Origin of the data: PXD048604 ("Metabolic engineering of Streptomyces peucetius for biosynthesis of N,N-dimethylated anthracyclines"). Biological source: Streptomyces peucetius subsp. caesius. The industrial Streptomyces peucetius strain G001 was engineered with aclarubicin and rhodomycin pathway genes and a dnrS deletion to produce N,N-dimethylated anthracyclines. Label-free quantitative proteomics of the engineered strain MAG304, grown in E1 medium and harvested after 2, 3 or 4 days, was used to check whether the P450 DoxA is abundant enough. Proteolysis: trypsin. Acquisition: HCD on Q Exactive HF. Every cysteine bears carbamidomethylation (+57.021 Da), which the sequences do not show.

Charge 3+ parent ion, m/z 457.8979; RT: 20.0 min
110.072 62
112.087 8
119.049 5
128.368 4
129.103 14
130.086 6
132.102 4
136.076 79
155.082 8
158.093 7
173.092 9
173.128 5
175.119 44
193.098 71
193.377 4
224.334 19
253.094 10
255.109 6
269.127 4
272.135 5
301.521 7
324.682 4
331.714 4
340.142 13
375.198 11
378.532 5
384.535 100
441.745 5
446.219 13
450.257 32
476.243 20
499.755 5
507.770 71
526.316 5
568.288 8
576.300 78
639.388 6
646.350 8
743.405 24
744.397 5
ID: GYHDRPGLTAER
ID confidence: secure, 99%
Formula: C58H90N20O19 | Theoretical neutral mass: 1370.6691 Da | Error: +2.0 ppm | Precursor neutral mass: 1370.672 Da | Order taken from the database: G1-Y2, G7-L8, A10-E11
Fragment matches: 110.072 [H immonium] | 112.087 [R-NH3 immonium] | 136.076 [Y immonium] | 155.082 [int(PG)] | 158.093 [y1-NH3+] | 173.092 [int(TA)] | 175.119 [y1+] | 193.098 [a2+] | 253.094 [int(HD)] | 272.135 [int(DR)] | 340.142 [b3-H2O+] | 375.198 [y3+] | 384.535 [y10+++] | 441.745 [y8-NH3++] | 450.257 [y8++] | 476.243 [y4+] | 507.770 [y9++] | 576.300 [y10++] | 646.350 [y6+] | 743.405 [y7+]